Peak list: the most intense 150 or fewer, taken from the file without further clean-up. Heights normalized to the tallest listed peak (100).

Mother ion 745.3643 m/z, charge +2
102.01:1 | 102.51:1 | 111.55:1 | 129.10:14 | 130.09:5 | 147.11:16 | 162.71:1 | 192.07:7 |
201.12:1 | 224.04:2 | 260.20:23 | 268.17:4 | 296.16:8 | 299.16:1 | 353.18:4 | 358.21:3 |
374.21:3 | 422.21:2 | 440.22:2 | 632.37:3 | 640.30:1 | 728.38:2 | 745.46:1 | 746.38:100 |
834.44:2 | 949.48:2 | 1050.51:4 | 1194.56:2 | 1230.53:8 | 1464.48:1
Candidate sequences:
- (pyro)-QAIGSTDAMKEDLK (confidence 0.99)
Elemental formula: C62H104N16O24S
Monoisotopic mass: 1488.7130 Da
Backbone bonds with an ion: 8 of 13
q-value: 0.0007
Source protein: Trigger factor (tig, P80698)
Position in protein: 399-412
Protein's organism: Bacillus subtilis
Neutral mass: 1488.714 Da
Order not shown by the fragments: Q1-I3, A8-M9, K10-D12
Ions assigned: y1 at 147.11, y2 at 260.20, y5 at 632.37, y7 at 834.44, y8 at 949.48, y9 at 1050.51, y11 at 1194.56, b3 at 296.16, b4 at 353.18, b5 at 440.22, b12 at 1230.53, y1-H2O at 129.10, y1-NH3 at 130.09, b5-H2O at 422.21, a3 at 268.17

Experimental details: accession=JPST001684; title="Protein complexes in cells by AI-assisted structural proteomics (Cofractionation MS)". Sample organism: Bacillus subtilis subsp. subtilis str. 168. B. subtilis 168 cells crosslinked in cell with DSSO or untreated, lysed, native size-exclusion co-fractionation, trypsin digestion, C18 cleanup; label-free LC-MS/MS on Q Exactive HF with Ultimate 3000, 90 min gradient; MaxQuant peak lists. Sample conditions: strain: 168. Enzyme used for proteolysis: trypsin.